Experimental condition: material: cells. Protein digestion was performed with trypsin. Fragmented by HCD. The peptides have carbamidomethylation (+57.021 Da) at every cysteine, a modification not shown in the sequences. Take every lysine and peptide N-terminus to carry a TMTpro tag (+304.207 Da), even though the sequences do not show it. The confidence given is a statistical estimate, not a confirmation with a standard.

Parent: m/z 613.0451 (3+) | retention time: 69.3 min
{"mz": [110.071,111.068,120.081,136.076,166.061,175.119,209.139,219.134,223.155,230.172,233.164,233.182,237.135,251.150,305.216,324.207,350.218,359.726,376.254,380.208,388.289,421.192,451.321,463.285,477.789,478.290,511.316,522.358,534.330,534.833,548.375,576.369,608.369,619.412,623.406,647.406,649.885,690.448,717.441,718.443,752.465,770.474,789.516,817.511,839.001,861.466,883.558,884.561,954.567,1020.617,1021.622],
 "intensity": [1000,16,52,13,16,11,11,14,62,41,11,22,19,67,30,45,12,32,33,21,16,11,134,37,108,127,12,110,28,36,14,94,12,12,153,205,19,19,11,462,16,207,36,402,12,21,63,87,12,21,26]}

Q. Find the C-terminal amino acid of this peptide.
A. K (lysine).

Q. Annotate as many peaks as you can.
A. imm(H) 110.071 | imm(F) 120.081 | internal VH-CO 209.139 | internal HL-CO 223.155 | internal VH 237.135 | internal HL 251.150 | whole tag 305.216 | internal VHL 350.218 | b1 376.254 | y1 451.321 | b2 463.285 | b7++ 477.789 | b7++ isotope 478.290 | y2 522.358 | b8++ 534.330 | b8++ isotope 534.833 | a3 548.375 | b3 576.369 | a4 619.412 | y3 623.406 | b4 647.406 | a5 690.448 | b5 718.443 | y4-H2O 752.465 | y4 770.474 | a6 789.516 | b6 817.511 | y5 883.558 | b7 954.567 | y6 1020.617 | y6 isotope 1021.622

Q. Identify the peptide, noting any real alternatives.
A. ASLAAVHLFTAK
Chance of being right: 99%
Lower-ranked matches: none

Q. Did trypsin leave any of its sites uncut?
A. Zero missed sites.

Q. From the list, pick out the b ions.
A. b1, b2, b3, b4, b5, b6, b7 and b8.

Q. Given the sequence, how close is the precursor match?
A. A theoretical m/z of 613.0446 puts the error at +0.9 ppm.

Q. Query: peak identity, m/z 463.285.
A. The identity of the m/z 463.285 peak is b2: the first 2 residues (AS), charge 1+.